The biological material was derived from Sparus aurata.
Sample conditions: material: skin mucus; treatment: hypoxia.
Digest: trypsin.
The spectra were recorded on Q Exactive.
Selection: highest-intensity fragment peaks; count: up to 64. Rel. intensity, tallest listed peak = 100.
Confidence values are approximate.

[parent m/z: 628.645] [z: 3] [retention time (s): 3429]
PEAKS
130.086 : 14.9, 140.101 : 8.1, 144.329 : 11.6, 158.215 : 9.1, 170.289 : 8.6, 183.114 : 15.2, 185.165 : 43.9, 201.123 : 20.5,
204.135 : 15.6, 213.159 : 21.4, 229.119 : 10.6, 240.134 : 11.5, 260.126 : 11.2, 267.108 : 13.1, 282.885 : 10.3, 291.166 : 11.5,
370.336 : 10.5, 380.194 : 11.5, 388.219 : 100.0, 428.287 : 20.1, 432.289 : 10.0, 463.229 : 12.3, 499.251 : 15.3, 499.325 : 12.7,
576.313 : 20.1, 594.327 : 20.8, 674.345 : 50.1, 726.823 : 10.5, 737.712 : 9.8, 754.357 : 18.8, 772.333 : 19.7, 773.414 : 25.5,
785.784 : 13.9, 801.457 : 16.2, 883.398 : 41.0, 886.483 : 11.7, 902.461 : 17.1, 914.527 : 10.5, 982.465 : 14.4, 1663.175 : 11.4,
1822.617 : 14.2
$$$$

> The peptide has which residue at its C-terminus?
K, lysine.

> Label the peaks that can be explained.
{"204.14": "y2 +GK", "291.17": "y3 +S", "388.22": "y4 +P", "674.35": "y7 +TGQ", "773.41": "y8 +V", "902.46": "y9 +E", "267.11": "b2 +EH", "380.19": "b3 +L", "594.33": "b5 +TL", "754.36": "b6 +C(cam)", "883.40": "b7 +E", "982.47": "b8 +V", "130.09": "y1-NH3", "499.25": "y5-NH3", "463.23": "b4-H2O", "576.31": "b5-H2O", "183.11": "int(VT-H2O)", "201.12": "int(VT)", "229.12": "int(EV)"}

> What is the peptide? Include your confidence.
EHLTLC(cam)EVEVTGQPSGK
ID confidence: secure

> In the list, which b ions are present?
b2, b3, b5, b6, b7 and b8.

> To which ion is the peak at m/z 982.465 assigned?
The peak at m/z 982.465 comes from b8, that is, the first 8 residues (EHLTLCEV), charge 1+.

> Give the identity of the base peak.
m/z: 388.219 | Ion: y4 | Description: the last 4 residues (PSGK), charge 1+

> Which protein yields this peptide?
F5/8 type C domain-containing protein (A0A671TNG7), residues 150 to 166 (shared; other genes: 2).